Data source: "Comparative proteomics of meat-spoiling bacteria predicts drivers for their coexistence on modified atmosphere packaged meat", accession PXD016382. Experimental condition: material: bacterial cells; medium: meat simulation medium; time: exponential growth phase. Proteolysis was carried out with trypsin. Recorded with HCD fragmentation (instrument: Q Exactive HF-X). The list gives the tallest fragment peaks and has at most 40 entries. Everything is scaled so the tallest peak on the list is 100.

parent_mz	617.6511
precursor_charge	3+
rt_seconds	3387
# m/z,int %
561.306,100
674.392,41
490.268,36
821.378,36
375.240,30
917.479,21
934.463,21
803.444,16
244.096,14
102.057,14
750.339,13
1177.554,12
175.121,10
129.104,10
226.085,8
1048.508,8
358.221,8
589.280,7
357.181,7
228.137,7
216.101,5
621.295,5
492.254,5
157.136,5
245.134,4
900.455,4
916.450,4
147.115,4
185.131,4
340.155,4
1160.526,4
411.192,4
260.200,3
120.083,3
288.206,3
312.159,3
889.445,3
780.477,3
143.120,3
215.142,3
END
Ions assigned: 102.057 [imm. E], 120.083 [imm. F], 157.136 [AL-28 internal], 175.121 [y1], 185.131 [AL internal], 216.101 [NE-28 internal], 226.085 [NE-18 internal], 228.137 [LN internal], 244.096 [NE internal], 288.206 [y2], 357.181 [LNE internal], 375.240 [y3], 411.192 [b7^2], 490.268 [y4], 492.254 [b4], 561.306 [y5], 589.280 [b10^2], 621.295 [b5], 674.392 [y6], 750.339 [b6], 803.444 [y7], 821.378 [b7], 900.455 [y8-17], 916.450 [b8-18], 917.479 [y8], 934.463 [b8], 1048.508 [b9], 1160.526 [b10-17], 1177.554 [b10]
Call: KTFDEEALNELADSIR (0.99)
Calculated monoisotopic mass: 1849.9058 Da
Error: +13.9 ppm
Explained intensity: 91%
Backbone bonds with an ion: 12 of 15
From protein: ParB/RepB/Spo0J family partition protein (RAK27_13050, A0AAW9K135)
Protein's organism: Carnobacterium maltaromaticum
Neutral mass: 1849.931 Da
Order not fixed by the main ion series: K1-D4